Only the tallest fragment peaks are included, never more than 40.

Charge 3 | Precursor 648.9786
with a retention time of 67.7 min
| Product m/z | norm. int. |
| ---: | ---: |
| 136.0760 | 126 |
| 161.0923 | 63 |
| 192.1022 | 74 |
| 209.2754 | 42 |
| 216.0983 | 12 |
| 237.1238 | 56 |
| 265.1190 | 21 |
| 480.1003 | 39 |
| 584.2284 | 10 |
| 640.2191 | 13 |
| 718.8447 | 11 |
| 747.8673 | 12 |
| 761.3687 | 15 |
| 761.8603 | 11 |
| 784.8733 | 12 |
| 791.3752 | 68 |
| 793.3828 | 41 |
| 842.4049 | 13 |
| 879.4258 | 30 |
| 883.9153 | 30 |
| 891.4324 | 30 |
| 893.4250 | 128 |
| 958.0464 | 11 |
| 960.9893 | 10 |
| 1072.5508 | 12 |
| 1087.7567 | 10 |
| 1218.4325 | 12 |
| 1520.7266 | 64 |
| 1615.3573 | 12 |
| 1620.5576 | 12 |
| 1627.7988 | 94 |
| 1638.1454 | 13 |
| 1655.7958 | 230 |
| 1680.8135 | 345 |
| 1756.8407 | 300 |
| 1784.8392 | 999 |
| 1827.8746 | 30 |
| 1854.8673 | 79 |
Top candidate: YTVFDRDNNRVGFAEAA, 0.90
Modified residues: none
Monoisotopic mass: 1943.9126 Da
Precursor mass error: +0.7 ppm
Matched intensity: 76%
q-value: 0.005
Interpreted peaks:
1784.8392  b15+
1680.8135  y15+
1756.8407  a15+
1655.7958  b14+
136.0760  Imm-Y
1627.7988  a14+
791.3752  y14++
161.0923  y2+
237.1238  a2+
891.4324  y16++
883.9153  b15-H2O++
265.1190  b2+

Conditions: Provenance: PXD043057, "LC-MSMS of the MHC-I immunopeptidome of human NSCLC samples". Origin (species): Homo sapiens. Enzyme field: none; sample not digested. Spectra from orbitrap.